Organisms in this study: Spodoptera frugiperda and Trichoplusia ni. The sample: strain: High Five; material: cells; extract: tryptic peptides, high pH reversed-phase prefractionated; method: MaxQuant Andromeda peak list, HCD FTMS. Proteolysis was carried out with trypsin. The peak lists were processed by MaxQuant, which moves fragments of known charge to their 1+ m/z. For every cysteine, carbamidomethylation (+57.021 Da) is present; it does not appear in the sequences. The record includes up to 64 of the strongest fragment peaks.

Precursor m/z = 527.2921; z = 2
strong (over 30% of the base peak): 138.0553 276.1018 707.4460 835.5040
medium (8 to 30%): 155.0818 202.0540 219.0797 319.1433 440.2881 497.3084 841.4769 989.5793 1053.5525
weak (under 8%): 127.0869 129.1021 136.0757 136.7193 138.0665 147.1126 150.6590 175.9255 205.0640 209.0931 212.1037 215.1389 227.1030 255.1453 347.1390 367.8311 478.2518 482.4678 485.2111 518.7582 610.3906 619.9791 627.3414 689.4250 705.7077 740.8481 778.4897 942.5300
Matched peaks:
mz,ion
147.1126,y1
440.2881,y4
497.3084,y5
610.3906,y6
707.4460,y7
778.4897,y8
835.5040,y9
219.0797,b2
276.1018,b3
347.1390,b4
129.1021,y1-H2O
155.0818,b2-CH4SO
212.1037,b3-CH4SO
319.1433,a4
205.0640,int M[+15.9949]G
Call: AM[+15.9949]GAPIGPPVK
Chance of being right: 99%
Modifications: oxidation on M2
Formula: C47H80N12O13S
Monoisotopic mass: 1052.5689 Da
Precursor error: +0.8 ppm
Backbone bonds with an ion: 7 of 10
Observed mass: 1052.570 Da
Residues whose order the peaks leave open: A1-M2, P8-V10